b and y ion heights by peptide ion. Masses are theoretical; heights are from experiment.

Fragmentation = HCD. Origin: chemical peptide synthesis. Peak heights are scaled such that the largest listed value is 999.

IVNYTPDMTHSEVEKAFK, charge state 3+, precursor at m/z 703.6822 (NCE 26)
{1518.726, 47} y(13)
{1306.646, 13} y(11)
{1074.558, 25} y(9)
{998.478, 122} y(17)²⁺
{948.943, 999} y(16)²⁺
{937.499, 31} y(8)
{891.922, 232} y(15)²⁺
{810.390, 352} y(14)²⁺
{759.867, 611} y(13)²⁺
{653.827, 44} y(11)²⁺
{622.356, 16} y(5)
{490.266, 39} b(4)
{365.218, 23} y(3)
{327.203, 79} b(3)
{294.181, 20} y(2)
{213.160, 194} b(2)
{147.113, 45} y(1)

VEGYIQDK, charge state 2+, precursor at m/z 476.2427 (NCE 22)
{852.410, 261} y(7)
{723.367, 999} y(6)
{690.346, 6} b(6)
{666.346, 39} y(5)
{562.287, 8} b(5)
{503.282, 84} y(4)
{449.203, 17} b(4)
{426.709, 23} y(7)²⁺
{390.198, 49} y(3)
{362.187, 3} y(6)²⁺
{286.140, 36} b(3)
{262.140, 27} y(2)
{229.118, 473} b(2)
{147.113, 33} y(1)

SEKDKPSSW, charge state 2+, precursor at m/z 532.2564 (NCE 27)
{859.416, 362} b(8)
{847.431, 765} y(7)
{772.384, 136} b(7)
{719.336, 682} y(6)
{604.309, 348} y(5)
{588.299, 194} b(5)
{488.740, 149} y(8)²⁺
{476.214, 338} y(4)
{460.204, 239} b(4)
{430.211, 107} b(8)²⁺
{424.219, 999} y(7)²⁺
{292.129, 260} y(2)
{217.082, 410} b(2)
{205.097, 521} y(1)

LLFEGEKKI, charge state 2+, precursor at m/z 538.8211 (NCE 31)
{963.551, 207} y(8)
{945.540, 41} b(8)
{850.467, 999} y(7)
{817.445, 12} b(7)
{703.398, 269} y(6)
{689.350, 16} b(6)
{574.356, 274} y(5)
{517.334, 17} y(4)
{503.286, 18} b(4)
{482.279, 256} y(8)²⁺
{473.274, 31} b(8)²⁺
{425.737, 372} y(7)²⁺
{388.292, 150} y(3)
{374.244, 47} b(3)
{352.203, 12} y(6)²⁺
{287.682, 8} y(5)²⁺
{260.197, 107} y(2)
{227.175, 430} b(2)
{132.102, 33} y(1)

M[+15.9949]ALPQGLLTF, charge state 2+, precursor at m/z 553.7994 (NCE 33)
{840.465, 191} b(8)
{775.435, 132} y(7)
{727.381, 794} b(7)
{614.297, 617} b(6)
{332.164, 625} b(3)
{267.134, 999} y(2)
{219.080, 389} b(2)
{166.086, 933} y(1)

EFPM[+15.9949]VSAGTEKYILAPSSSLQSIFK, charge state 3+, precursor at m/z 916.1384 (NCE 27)
{1277.710, 189} y(12)
{1235.649, 113} y(23)²⁺
{1164.626, 289} y(11)
{1113.604, 73} y(21)²⁺
{1093.589, 999} y(10)
{1064.070, 150} y(20)²⁺
{1020.554, 43} y(19)²⁺
{996.536, 88} y(9)
{909.504, 90} y(8)
{827.413, 31} b(15)²⁺
{822.472, 149} y(7)
{735.353, 43} b(13)²⁺
{678.811, 53} b(12)²⁺
{622.356, 46} y(5)
{620.275, 32} b(5)
{582.817, 93} y(11)²⁺
{547.298, 562} y(10)²⁺
{294.181, 64} y(2)
{277.118, 39} b(2)
{147.113, 27} y(1)

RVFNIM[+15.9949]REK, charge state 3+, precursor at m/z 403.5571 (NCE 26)
{806.419, 31} y(6)
{692.376, 92} y(5)
{630.372, 80} b(5)
{579.292, 338} y(4)
{517.288, 999} b(4)
{467.258, 80} b(7)²⁺
{432.257, 120} y(3)
{403.713, 62} y(6)²⁺
{346.692, 102} y(5)²⁺
{290.150, 47} y(4)²⁺
{259.148, 29} b(4)²⁺
{256.177, 221} b(2)
{147.113, 114} y(1)

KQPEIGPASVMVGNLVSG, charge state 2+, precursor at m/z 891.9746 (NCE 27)
{1521.809, 31} b(15)
{1408.725, 52} b(14)
{1294.682, 43} b(13)
{1237.661, 182} b(12)
{1187.609, 56} y(13)
{1138.593, 165} b(11)
{1007.552, 151} b(10)
{908.484, 61} b(9)
{854.459, 109} b(17)²⁺
{821.452, 50} b(8)
{810.943, 250} b(16)²⁺
{776.397, 51} y(8)
{761.408, 999} b(15)²⁺
{704.866, 467} b(14)²⁺
{653.362, 98} b(6)
{647.845, 109} b(13)²⁺
{645.357, 65} y(7)
{619.334, 143} b(12)²⁺
{596.340, 150} b(5)
{569.800, 75} b(11)²⁺
{546.288, 45} y(6)
{504.280, 27} b(10)²⁺
{483.256, 51} b(4)
{375.224, 22} y(4)
{262.140, 79} y(3)
{257.161, 79} b(2)
{163.071, 47} y(2)

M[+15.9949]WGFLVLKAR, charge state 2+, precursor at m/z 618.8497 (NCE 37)
{1089.657, 125} y(9)
{903.577, 999} y(8)
{846.556, 248} y(7)
{699.488, 361} y(6)
{586.404, 392} y(5)
{545.332, 47} y(9)²⁺
{487.335, 329} y(4)
{452.292, 31} y(8)²⁺
{391.143, 197} b(3)
{374.251, 146} y(3)
{334.122, 246} b(2)
{246.156, 106} y(2)
{175.119, 317} y(1)